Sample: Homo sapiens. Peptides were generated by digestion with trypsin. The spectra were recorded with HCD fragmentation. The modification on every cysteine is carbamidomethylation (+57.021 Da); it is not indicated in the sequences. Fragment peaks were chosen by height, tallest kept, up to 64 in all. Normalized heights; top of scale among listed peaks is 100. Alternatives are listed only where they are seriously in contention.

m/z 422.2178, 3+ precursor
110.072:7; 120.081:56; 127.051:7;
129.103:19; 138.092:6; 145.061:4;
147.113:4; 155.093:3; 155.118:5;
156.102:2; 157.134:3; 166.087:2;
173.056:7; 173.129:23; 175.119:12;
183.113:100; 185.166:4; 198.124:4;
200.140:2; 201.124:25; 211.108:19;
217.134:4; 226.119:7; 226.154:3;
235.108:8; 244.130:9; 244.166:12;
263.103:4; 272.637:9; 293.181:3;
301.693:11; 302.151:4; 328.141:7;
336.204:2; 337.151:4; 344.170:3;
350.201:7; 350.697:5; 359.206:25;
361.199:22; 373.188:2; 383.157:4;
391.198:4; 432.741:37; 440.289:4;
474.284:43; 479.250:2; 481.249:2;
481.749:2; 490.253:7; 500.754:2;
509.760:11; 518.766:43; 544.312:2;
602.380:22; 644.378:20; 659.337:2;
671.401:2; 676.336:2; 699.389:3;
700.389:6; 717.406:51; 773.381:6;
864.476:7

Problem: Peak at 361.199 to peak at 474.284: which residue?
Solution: The observed gap, 113.085, agrees with the residue mass of leucine or isoleucine (L/I), 113.084.

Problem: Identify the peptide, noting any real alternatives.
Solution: EVGDFDKIWR [confident]

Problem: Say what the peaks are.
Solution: immonium F 120.081 | int(GD-CO) 145.061 | int(GD) 173.056 | y1+ 175.119 | a2+ 201.124 | b2-H2O+ 211.108 | int(DF-CO) 235.108 | int(DK) 244.130 | int(DF) 263.103 | y4-NH3++ 293.181 | y4++ 301.693 | y2-NH3+ 344.170 | y5-H2O++ 350.201 | y5-NH3++ 350.697 | y5++ 359.206 | y2+ 361.199 | b4-H2O+ 383.157 | int(FDK) 391.198 | y6++ 432.741 | y3+ 474.284 | y7-H2O++ 481.249 | y7-H2O++ isotope 481.749 | y7++ 490.253 | y8-H2O++ 509.760 | y8++ 518.766 | y4+ 602.380 | y5-H2O+ 699.389 | y5+ 717.406 | y6+ 864.476

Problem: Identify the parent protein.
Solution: S-adenosylmethionine sensor upstream of mTORC1 (SAMTOR, Q1RMZ1), residues 53 to 62.